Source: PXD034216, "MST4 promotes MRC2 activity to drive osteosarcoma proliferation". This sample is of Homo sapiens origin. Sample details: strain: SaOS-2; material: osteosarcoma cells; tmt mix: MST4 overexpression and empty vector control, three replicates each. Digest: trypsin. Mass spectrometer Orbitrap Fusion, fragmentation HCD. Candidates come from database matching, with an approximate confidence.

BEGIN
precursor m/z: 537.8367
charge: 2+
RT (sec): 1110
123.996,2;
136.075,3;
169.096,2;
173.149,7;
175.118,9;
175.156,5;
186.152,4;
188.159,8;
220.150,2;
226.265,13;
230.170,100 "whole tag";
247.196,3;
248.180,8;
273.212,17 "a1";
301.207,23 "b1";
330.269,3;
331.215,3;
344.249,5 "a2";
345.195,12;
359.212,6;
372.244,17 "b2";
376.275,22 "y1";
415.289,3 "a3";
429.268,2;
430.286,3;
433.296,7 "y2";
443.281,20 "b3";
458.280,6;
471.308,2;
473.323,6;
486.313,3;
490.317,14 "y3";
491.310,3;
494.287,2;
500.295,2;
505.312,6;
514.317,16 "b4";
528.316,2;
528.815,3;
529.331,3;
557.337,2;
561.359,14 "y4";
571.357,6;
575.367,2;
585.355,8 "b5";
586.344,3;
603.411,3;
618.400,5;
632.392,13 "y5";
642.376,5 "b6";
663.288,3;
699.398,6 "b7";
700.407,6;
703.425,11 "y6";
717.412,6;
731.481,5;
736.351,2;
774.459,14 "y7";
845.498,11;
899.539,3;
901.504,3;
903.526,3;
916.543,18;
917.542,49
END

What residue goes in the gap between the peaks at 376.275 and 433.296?
They sit 57.021 apart, and that matches glycine (G) (residue mass 57.021).

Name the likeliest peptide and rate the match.
[+229.1629]-AAAAAGGK[+229.1629] (confidence 0.99)

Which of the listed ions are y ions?
y1, y2, y3, y4, y5, y6 and y7.

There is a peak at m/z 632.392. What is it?
mz=632.392; ion=y5; description=the last 5 residues (AAGGK), charge 1+